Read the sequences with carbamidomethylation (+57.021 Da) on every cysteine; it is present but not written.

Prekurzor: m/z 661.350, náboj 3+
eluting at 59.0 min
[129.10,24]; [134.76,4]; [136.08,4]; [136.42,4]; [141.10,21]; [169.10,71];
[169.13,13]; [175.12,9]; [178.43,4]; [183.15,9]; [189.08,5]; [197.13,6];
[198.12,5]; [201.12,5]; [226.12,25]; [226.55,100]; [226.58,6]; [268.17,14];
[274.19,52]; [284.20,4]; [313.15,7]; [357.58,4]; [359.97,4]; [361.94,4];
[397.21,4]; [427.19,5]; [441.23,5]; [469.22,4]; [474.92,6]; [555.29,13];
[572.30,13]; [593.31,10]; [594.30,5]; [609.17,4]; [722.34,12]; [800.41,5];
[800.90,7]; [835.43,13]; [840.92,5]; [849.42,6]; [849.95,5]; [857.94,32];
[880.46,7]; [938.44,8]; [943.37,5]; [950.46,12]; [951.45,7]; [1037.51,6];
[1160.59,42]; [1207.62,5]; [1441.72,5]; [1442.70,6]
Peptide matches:
1. APVPQSNKPIDLEGFDVR - 99%
PTMs: none
Monoisotopic mass: 1981.0269 Da
Backbone bonds with an ion: 9 of 17
Protein: Cystathionine gamma-synthase (FOMPIDRAFT_1117792, S8FNA6)
Annotated peaks: y1 175.12; y2 274.19; y5 593.31; y6 722.34; y7 835.43; y8 950.46; y10 1160.59; y15^2 857.94; y15^3 572.30; b2 169.10; b3 268.17; y14-H2O^2 800.41; y14-NH3^2 800.90; y15-NH3^2 849.42; a2 141.10; internal-PV-CO 169.13; internal-PV 197.13; internal-PQ-CO 198.12; internal-PQ 226.12; internal-PQS 313.15; internal-PQSN 427.19; internal-PQSNK 555.29

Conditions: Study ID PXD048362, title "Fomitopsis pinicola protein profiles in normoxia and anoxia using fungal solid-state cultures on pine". Sampled organism(s): Fomitopsis pinicola. Protease for the digest: trypsin. Spectrometer: Orbitrap Exploris 480.